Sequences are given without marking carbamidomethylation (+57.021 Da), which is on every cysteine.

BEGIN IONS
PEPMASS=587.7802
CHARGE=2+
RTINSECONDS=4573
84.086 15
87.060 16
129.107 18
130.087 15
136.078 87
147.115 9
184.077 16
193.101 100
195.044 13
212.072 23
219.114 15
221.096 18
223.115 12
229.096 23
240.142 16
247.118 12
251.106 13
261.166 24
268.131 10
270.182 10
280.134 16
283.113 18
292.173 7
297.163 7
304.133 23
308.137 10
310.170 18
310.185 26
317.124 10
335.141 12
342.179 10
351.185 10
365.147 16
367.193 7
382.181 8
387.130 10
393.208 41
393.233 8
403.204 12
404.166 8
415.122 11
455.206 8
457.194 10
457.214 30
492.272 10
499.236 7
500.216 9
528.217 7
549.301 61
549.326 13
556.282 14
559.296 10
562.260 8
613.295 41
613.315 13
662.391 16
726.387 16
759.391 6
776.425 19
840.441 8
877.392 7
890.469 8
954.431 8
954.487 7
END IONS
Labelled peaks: 130.087: y1-NH3, 136.078: immonium Y, 147.115: y1, 193.101: a2, 221.096: b2, 270.182: int. LGV, 304.133: int. GVM(+15.99), 310.185: y2, 317.124: b3-H2O, 335.141: b3, 342.179: int. NNL, 457.214: y3, 556.282: y4, 562.260: b5, 613.295: y5, 662.391: y6-CH4SO, 726.387: y6, 840.441: y7, 954.487: y8
Candidates:
  GYNNLGVM(+15.99)YK, near certain
Mods: oxidation on M8 | Formula: C52H79N13O16S | Intensity explained: 42% | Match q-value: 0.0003 | Order taken from the database: G1-Y2

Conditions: The sample: organism: Helicobacter pylori. Proteolysis was carried out with trypsin.